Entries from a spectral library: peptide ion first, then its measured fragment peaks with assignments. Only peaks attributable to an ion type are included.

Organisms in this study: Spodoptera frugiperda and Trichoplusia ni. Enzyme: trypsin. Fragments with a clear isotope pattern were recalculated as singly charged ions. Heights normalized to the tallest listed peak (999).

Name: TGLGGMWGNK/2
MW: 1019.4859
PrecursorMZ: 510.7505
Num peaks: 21
129.102 270 y1-H2O
130.086 23 y1-NH3
131.082 56 a2
143.117 61 GL-CO internal
147.112 68 y1
159.076 166 b2
159.091 44 imm(W)
171.113 21 GL internal
261.156 31 y2
272.161 28 b3
318.177 123 y3
358.152 17 WGN internal
432.167 15 GGMW internal
489.194 16 MWGN internal
501.744 18 precursor-H2O^2+
504.257 154 y4
692.313 182 y6
732.320 18 y7-NH3
749.341 999 y7
862.426 214 y8
919.444 214 y9
Confidence: 0.99

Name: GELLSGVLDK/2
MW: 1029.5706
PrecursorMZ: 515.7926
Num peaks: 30
129.103 30 y1-H2O
130.087 20 y1-NH3
147.113 53 y1
159.077 219 a2
187.072 402 b2
199.181 132 LL-CO internal
201.124 25 LS internal
227.176 52 LL internal
229.119 11 LD internal
240.135 10 LSG-H2O internal
243.134 11 EL internal
244.130 92 y2-H2O
258.145 32 LSG internal
262.140 153 y2
272.161 48 a3
282.146 13 b3-H2O
300.156 331 b3
357.213 101 y3-H2O
366.219 11 y7^2+
375.224 190 y3
385.206 16 GVLD internal
413.241 14 b4
474.293 32 y4
531.314 197 y5
600.339 28 y6-H2O
618.347 999 y6
713.420 38 y7-H2O
731.431 725 y7
826.501 49 y8-H2O
844.515 418 y8
Confidence: 0.99

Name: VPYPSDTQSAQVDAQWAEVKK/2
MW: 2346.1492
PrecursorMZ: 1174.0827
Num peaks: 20
129.102 225 y1-H2O
136.076 85 imm(Y)
159.092 70 imm(W)
169.134 125 a2
197.128 259 b2
261.125 74 PY internal
275.206 99 y2
300.120 115 PSD internal
360.191 121 b3
574.361 106 y5
760.440 94 y6
959.528 200 y8
985.983 83 y18-NH3^2+
1074.562 236 y9
1124.542 90 y20^2+
1372.722 174 y12
1459.731 331 y13
1987.972 901 y18
2151.031 238 y19
2347.167 999 precursor
Confidence: 0.99